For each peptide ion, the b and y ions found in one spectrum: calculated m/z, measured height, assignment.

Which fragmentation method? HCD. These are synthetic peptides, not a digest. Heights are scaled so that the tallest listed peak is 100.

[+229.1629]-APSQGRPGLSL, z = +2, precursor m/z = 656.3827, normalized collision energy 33
1011.558: 64 "y(10)"
914.505: 3 "y(9)"
827.473: 3 "y(8)"
826.473: 3 "b(6)"
699.415: 5 "y(7)"
670.372: 5 "b(5)"
613.351: 8 "b(4)"
590.835: 10 "b(10)++"
547.319: 5 "b(9)++"
506.283: 5 "y(10)++"
486.292: 21 "y(5)"
485.292: 5 "b(3)"
414.240: 13 "y(8)++"
413.740: 28 "b(6)++"
301.207: 100 "b(1)"
219.134: 10 "y(2)"

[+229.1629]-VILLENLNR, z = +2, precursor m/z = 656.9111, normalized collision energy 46
984.584: 13 "y(8)"
911.576: 10 "b(6)"
871.500: 12 "y(7)"
797.533: 29 "b(5)"
758.416: 9 "y(6)"
668.491: 39 "b(4)"
645.331: 7 "y(5)"
555.407: 95 "b(3)"
516.289: 30 "y(4)"
442.323: 91 "b(2)"
402.246: 9 "y(3)"
329.239: 100 "b(1)"
289.162: 13 "y(2)"
175.119: 75 "y(1)"

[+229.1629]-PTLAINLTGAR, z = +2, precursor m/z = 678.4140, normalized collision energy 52
839.519: 15 "b(6)"
815.473: 7 "y(8)"
744.436: 4 "y(7)"
725.476: 19 "b(5)"
631.352: 6 "y(6)"
612.392: 100 "b(4)"
541.355: 73 "b(3)"
517.309: 10 "y(5)"
428.271: 67 "b(2)"
404.225: 17 "y(4)"
303.178: 14 "y(3)"
246.156: 11 "y(2)"
175.119: 94 "y(1)"

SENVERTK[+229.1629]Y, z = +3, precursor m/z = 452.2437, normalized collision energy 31
640.387: 2 "y(3)"
634.346: 13 "y(8)++"
587.325: 2 "b(8)++"
569.825: 100 "y(7)++"
539.339: 2 "y(2)"
512.803: 20 "y(6)++"
463.269: 19 "y(5)++"
398.748: 9 "y(4)++"
331.125: 2 "b(3)"
217.082: 13 "b(2)"
182.081: 3 "y(1)"

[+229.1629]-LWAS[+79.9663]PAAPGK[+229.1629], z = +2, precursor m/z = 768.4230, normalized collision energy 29
1193.592: 2 "y(9)"
1007.512: 6 "y(8)"
1006.496: 14 "b(7)"
936.475: 3 "y(7)"
935.459: 6 "b(6)"
769.477: 99 "y(6)"
767.369: 2 "b(4)"
672.424: 5 "y(5)"
601.387: 28 "y(4)"
600.371: 20 "b(3)"
530.350: 100 "y(3)"
529.334: 29 "b(2)"
433.297: 3 "y(2)"
376.276: 17 "y(1)"
343.254: 47 "b(1)"

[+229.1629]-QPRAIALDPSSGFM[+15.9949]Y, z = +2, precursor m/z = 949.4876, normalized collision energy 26
1569.859: 1 "b(13)"
1422.790: 1 "b(12)"
1365.769: 1 "b(11)"
1278.737: 2 "b(10)"
1103.471: 1 "y(10)"
1094.652: 87 "b(8)"
979.625: 8 "b(7)"
919.350: 4 "y(8)"
866.541: 3 "b(6)"
858.951: 32 "b(14)++"
804.323: 86 "y(7)"
795.504: 5 "b(5)"
785.433: 31 "b(13)++"
770.877: 2 "y(14)++"
711.899: 11 "b(12)++"
707.271: 1 "y(6)"
683.388: 5 "b(11)++"
682.420: 1 "b(4)"
639.872: 3 "b(10)++"
620.238: 6 "y(5)"
611.383: 1 "b(3)"
596.356: 2 "b(9)++"
547.830: 100 "b(8)++"
533.206: 2 "y(4)"
490.316: 1 "b(7)++"
358.229: 21 "b(1)"
329.117: 20 "y(2)"

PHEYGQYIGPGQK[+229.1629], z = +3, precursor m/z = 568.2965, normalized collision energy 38
1045.474: 8 "b(9)"
988.452: 6 "b(8)"
875.368: 51 "b(7)"
828.514: 6 "y(6)"
715.430: 92 "y(5)"
712.305: 73 "b(6)"
658.409: 61 "y(4)"
584.246: 13 "b(5)"
561.356: 100 "y(3)"
527.225: 11 "b(4)"
504.334: 39 "y(2)"
438.188: 3 "b(7)++"
376.276: 91 "y(1)"
364.162: 26 "b(3)"
358.219: 20 "y(5)++"
356.656: 6 "b(6)++"
329.708: 76 "y(4)++"
292.627: 3 "b(5)++"
252.671: 3 "y(2)++"
235.119: 51 "b(2)"

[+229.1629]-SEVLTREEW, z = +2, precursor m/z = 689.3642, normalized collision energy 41
1061.526: 8 "y(8)"
932.484: 20 "y(7)"
833.415: 11 "y(6)"
759.445: 23 "b(5)"
720.331: 9 "y(5)"
658.397: 70 "b(4)"
619.283: 6 "y(4)"
587.319: 11 "b(8)++"
545.313: 100 "b(3)"
522.798: 6 "b(7)++"
458.277: 17 "b(6)++"
446.245: 80 "b(2)"
317.202: 17 "b(1)"
205.097: 14 "y(1)"

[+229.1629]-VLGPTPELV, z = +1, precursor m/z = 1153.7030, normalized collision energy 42
923.540: 2 "b(7)"
697.445: 4 "b(5)"
596.397: 3 "b(4)"
499.344: 36 "b(3)"
457.266: 5 "y(4)"
442.323: 42 "b(2)"
329.239: 100 "b(1)"
231.170: 5 "y(2)"
118.086: 2 "y(1)"

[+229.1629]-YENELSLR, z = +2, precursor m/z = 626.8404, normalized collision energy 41
965.478: 18 "b(6)"
878.446: 25 "b(5)"
860.447: 15 "y(7)"
765.362: 92 "b(4)"
731.405: 23 "y(6)"
636.319: 50 "b(3)"
617.362: 6 "y(5)"
522.276: 34 "b(2)"
488.319: 35 "y(4)"
393.234: 27 "b(1)"
375.235: 9 "y(3)"
288.203: 12 "y(2)"
175.119: 100 "y(1)"

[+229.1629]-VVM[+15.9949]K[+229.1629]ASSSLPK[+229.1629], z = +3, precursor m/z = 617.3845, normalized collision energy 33
1377.818: 3 "b(9)"
918.546: 5 "y(7)"
847.509: 97 "y(6)"
761.457: 28 "y(10)++"
760.477: 12 "y(5)"
711.923: 6 "y(9)++"
689.412: 40 "b(9)++"
673.445: 11 "y(4)"
638.405: 16 "y(8)++"
632.870: 31 "b(8)++"
589.354: 18 "b(7)++"
586.413: 16 "y(3)"
545.838: 16 "b(6)++"
502.322: 14 "b(5)++"
473.328: 100 "y(2)"
466.804: 11 "b(4)++"
428.307: 15 "b(2)"
376.276: 28 "y(1)"
329.239: 37 "b(1)"
237.168: 3 "y(2)++"